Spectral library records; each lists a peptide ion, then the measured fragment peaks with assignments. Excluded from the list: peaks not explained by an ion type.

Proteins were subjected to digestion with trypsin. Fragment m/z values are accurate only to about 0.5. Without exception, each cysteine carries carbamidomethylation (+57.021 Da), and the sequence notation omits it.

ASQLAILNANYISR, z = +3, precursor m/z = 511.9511
(262.2,4.3) <y2>
(375.3,9.0) <y3>
(466.8,10.5) <y8-H2O++>
(471.3,9.7) <b5>
(475.8,100.0) <y8++>
(532.2,10.2) <y9++>
(538.4,6.2) <y4>
(566.4,6.8) <b6-H2O>
(567.7,9.7) <y10++>
(584.4,41.0) <b6>
(585.5,5.8) <b6 13C>
(652.4,13.8) <y5>
(653.4,6.2) <y5 13C>
(723.4,5.2) <y6>
Estimated probability: 0.99

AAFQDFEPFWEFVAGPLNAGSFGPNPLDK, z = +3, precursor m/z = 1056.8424
(472.2,20.1) <y4>
(533.2,15.3) <b5>
(680.3,19.3) <b6>
(683.4,23.1) <y6>
(714.0,70.4) <y14++>
(733.5,15.3) <y15-H2O++>
(740.4,94.8) <y7>
(742.5,100.0) <y15++>
(778.1,59.9) <y16++>
(809.3,51.6) <b7>
(827.7,24.0) <y17++>
(887.5,31.4) <y8>
(901.1,15.5) <y18++>
(965.5,44.6) <y19++>
(974.5,19.5) <y9>
(1013.6,25.9) <y10-H2O>
(1024.9,35.2) <b18-H2O++>
(1031.5,59.7) <y10>
(1102.5,43.0) <y11>
(1180.5,90.1) <y22++>
(1216.6,44.9) <y12>
(1217.7,25.2) <y12 13C>
(1239.5,27.3) <b10>
(1245.2,34.3) <y23++>
(1329.7,29.4) <y13>
(1368.7,18.2) <b11>
(1426.8,20.2) <y14>
(1427.8,15.8) <y14 13C>
(1483.9,37.2) <y15>
(1484.8,25.8) <y15 13C>
(1554.9,15.1) <y16>
(1614.7,68.5) <b13>
(1615.8,25.3) <b13 13C>
(1685.8,54.9) <b14>
(1686.8,20.0) <b14 13C>
Estimated probability: 0.99